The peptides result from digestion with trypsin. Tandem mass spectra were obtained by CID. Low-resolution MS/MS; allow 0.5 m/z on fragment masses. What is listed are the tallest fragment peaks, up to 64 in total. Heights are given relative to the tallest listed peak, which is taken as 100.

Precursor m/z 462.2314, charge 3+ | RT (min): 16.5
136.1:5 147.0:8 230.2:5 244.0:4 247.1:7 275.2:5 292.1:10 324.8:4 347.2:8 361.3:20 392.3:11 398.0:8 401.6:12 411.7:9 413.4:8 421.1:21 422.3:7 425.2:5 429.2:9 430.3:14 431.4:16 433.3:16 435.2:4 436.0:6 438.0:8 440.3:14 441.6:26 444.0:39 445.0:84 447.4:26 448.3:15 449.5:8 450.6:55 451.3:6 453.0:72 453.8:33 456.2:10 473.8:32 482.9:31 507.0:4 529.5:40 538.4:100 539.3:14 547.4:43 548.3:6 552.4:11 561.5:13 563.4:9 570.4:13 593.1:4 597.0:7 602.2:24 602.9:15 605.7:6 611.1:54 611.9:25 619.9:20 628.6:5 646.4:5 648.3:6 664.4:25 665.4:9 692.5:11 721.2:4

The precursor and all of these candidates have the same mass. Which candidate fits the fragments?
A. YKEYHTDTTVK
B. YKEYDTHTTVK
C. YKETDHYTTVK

A, that is, YKEYHTDTTVK. Matched b and y ions per candidate: 16 for A, 11 for B and 10 for C.

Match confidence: confident, 99%
Fragment assignments:
- y3 +TVK, 347.2
- y5 +DT, 563.4
- y6 +T, 664.4
- y7++ +H, 401.6
- y8++ +Y, 482.9
- y9++ +E, 547.4
- b2 +YK, 292.1
- b3 +E, 421.1
- b5++ +YH, 361.3
- b6++ +T, 411.7
- b9++ +DTT, 570.4
- b10++ +V, 619.9
- y4-H2O, 430.3
- y4-NH3, 431.4
- b9-H2O++, 561.5
- y10++ or b10-H2O++, 611.1
- y6 isotope, 665.4